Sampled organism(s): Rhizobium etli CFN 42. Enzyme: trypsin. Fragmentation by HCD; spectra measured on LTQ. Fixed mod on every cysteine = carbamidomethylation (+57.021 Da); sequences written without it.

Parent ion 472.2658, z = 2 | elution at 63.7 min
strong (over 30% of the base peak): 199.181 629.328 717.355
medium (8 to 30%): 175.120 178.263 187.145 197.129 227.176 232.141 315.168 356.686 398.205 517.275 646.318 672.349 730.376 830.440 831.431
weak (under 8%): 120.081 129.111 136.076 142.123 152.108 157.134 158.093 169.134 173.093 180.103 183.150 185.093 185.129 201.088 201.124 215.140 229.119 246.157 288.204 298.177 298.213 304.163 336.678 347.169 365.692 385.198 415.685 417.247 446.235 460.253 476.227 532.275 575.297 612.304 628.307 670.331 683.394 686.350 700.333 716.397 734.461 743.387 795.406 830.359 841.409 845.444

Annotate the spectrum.
175.12 y1 +R
532.28 y4 +IED
646.32 y5 +N
717.36 y6 +A
830.44 y7 +I
227.18 b2 +LI
298.21 b3 +A
158.09 y1-NH3
628.31 y5-H2O
700.33 y6-NH3
199.18 a2
157.13 int(IA-CO)
185.13 int(IA)

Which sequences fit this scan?
LIANIEDR (prob. 99%)

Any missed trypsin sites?
None were missed.

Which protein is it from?
Bifunctional uridylyltransferase/uridylyl-removing enzyme (glnD, B3PZC7), residues 541 to 548.

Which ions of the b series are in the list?
b2 and b3.